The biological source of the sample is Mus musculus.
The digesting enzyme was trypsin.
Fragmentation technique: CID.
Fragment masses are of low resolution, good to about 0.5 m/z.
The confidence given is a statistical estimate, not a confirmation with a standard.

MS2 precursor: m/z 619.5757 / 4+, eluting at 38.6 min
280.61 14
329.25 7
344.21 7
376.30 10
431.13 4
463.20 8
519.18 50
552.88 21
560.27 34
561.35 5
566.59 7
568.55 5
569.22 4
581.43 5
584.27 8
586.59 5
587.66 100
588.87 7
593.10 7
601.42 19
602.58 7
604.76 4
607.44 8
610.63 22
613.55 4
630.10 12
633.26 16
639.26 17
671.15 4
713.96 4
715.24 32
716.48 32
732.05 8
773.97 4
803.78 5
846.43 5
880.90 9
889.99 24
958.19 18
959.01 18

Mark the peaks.
376.30: y1 | 463.20: y2 | 560.27: y3 | 280.61: y3++ | 732.05: y11++ | 803.78: y13++ | 587.66: y15+++ | 329.25: b1 | 715.24: b5 | 713.96: b12++ | 846.43: b15++ | 889.99: b16++ | 958.19: b17++ | 639.26: b17+++ | 880.90: y15++ or b16-H2O++ | 561.35: y3 M+1

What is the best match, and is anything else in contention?
- (tmt)-VPSSDGPSGPC(cam)RPPASHPSK(tmt), almost certain, 99%

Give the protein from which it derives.
R3H and coiled-coil domain-containing protein 1 (R3hcc1, Q8BSI6), residues 84 to 103.

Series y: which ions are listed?
y1, y2, y3, y11, y13 and y15.

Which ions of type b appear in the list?
b1, b5, b12, b15, b16 and b17.

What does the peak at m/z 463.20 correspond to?
m/z 463.20 is due to y2, that is, the last 2 residues (SK), charge 1+.